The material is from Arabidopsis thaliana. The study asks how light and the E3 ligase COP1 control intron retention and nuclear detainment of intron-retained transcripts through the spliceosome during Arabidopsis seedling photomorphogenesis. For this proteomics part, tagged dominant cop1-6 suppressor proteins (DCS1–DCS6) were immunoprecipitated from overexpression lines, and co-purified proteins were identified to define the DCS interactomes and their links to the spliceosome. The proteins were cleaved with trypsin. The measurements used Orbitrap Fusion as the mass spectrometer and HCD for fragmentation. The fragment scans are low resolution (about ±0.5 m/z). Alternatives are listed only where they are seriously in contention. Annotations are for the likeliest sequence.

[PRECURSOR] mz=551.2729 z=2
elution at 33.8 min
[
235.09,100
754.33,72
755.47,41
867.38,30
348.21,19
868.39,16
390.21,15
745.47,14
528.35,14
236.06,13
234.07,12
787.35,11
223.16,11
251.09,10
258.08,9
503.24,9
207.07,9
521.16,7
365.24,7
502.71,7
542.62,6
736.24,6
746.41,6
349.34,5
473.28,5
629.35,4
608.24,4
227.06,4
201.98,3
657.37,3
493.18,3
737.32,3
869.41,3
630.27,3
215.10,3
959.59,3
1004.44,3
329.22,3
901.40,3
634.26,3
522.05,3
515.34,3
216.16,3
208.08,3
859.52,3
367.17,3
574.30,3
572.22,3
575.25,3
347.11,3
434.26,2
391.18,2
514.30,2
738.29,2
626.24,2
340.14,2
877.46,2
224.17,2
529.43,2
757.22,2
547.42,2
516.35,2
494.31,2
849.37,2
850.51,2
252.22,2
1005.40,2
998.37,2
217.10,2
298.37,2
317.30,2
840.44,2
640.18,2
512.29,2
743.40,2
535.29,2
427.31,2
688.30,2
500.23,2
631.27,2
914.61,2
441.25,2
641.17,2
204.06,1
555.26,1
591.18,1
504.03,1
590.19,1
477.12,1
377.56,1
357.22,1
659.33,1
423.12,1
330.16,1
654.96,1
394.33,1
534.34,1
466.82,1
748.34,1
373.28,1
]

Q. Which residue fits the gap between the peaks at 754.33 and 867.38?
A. Gap: 113.05 | Match: leucine or isoleucine (L/I) | Residue mass: 113.08

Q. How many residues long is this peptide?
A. It has 9 residues.

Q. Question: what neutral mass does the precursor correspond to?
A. It is 1100.531 Da, since (m/z − 1.00728) × 2 gives that value.

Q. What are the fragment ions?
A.
234.07,y2
365.24,y3
528.35,y4
657.37,y5
329.22,y5^2+
754.33,y6
867.38,y7
434.26,y7^2+
1004.44,y8
503.24,y8^2+
235.09,b2
348.21,b3
223.16,b4^2+
574.30,b5
347.11,y3-18
736.24,y6-18
207.07,a2
529.43,y4 isotope
755.47,y6 isotope
1005.40,y8 isotope

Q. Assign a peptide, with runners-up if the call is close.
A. PHIPEYMSK - 0.99

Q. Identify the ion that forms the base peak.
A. m/z 235.09, ion b2, the first 2 residues (PH), charge 1+.

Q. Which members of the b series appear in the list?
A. b2, b3, b4 and b5.